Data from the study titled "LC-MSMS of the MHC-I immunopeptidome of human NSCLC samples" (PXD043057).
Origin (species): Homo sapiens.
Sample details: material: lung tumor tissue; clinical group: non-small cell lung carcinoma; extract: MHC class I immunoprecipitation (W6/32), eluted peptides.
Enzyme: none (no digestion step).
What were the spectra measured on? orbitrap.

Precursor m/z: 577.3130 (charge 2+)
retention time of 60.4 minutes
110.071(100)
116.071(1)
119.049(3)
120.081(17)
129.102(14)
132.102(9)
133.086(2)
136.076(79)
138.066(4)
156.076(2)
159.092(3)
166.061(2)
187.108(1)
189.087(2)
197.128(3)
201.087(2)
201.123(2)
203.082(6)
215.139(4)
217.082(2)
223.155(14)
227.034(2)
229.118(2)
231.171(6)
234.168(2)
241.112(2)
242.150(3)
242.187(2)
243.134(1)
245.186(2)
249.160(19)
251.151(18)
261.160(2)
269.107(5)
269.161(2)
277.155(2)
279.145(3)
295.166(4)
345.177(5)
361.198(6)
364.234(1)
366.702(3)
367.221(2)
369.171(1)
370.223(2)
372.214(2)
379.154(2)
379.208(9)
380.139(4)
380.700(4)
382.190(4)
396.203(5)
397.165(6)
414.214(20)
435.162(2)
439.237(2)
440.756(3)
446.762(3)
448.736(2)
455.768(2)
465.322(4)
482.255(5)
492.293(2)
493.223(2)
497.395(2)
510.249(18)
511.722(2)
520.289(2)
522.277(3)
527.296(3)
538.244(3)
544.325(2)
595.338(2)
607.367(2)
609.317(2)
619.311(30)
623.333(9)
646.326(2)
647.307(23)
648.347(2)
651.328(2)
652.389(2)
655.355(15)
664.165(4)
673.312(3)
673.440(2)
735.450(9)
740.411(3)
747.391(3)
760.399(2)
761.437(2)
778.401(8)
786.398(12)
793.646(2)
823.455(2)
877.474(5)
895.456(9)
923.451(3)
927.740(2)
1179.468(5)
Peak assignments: immonium H 110.071 | immonium Y 136.076 | b3 414.214 | a2 249.160 | internal HIQM 510.249 | internal LH 251.151 | b5 655.355 | internal LH-CO 223.155 | b6 786.398 | internal HIQ 379.208 | a7 895.456 | internal QMH 397.165 | y2 231.171 | b3-H2O 396.203 | internal MH 269.107 | y7 877.474 | internal MHL 382.190 | b7 923.451 | internal IQ 242.150 | y6 740.411 | b4 527.296 | internal MH-CO 241.112 | internal LHIQ 492.293 | b2 277.155 | y7^2+ 439.237 | internal LHI 364.234
Best candidate: YLHIQMHLV (0.99)
PTMs: none; Chemical formula: C54H84N14O12S; Monoisotopic mass: 1152.6114 Da; Mass error: +0.1 ppm; Protein's organism: Homo sapiens; Precursor neutral mass: 1152.611 Da; Residues whose order the peaks leave open: Y1-L2, L8-V9